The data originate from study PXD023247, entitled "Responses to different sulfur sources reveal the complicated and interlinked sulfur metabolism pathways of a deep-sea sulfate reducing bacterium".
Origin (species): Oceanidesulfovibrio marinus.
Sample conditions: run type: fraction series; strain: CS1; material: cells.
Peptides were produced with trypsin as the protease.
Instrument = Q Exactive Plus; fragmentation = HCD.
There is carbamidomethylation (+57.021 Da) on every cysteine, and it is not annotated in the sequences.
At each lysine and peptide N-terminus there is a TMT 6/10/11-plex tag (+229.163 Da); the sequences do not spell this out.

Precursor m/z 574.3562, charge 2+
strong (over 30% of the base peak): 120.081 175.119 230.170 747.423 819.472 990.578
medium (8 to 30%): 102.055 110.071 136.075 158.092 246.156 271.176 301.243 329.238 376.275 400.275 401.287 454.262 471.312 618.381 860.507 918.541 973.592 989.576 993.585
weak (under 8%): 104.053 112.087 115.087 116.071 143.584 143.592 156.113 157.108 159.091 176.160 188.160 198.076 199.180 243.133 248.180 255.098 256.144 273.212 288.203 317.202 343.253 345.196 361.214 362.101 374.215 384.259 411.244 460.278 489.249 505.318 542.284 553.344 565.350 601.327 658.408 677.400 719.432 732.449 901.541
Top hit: VAAFEILR [99%]
PTMs: only the fixed ones | Elemental formula: C51[13C]4H91N12[15N]O13 | Theoretical neutral mass: 1146.6964 Da | Explained intensity: 63% | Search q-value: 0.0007 | Protein match: PilT/PilU family type 4a pilus ATPase (DQK91_14980, A0A6P1ZDQ2) | Location: 288-295 | Species: Oceanidesulfovibrio marinus | Residues whose order the peaks leave open: none
Peaks accounted for:
102.055 → Imm-E
112.087 → Imm-R-NH3
120.081 → Imm-F
157.108 → y1-H2O
158.092 → y1-NH3
175.119 → y1
230.170 → cleaved tag
243.133 → EI internal
271.176 → y2-NH3
288.203 → y2
301.243 → a1
329.238 → b1
384.259 → y3-NH3
400.275 → b2
401.287 → y3
471.312 → b3
565.350 → precursor-H2O++
618.381 → b4
677.400 → y5
719.432 → a5
747.423 → b5
819.472 → y7
860.507 → b6
973.592 → b7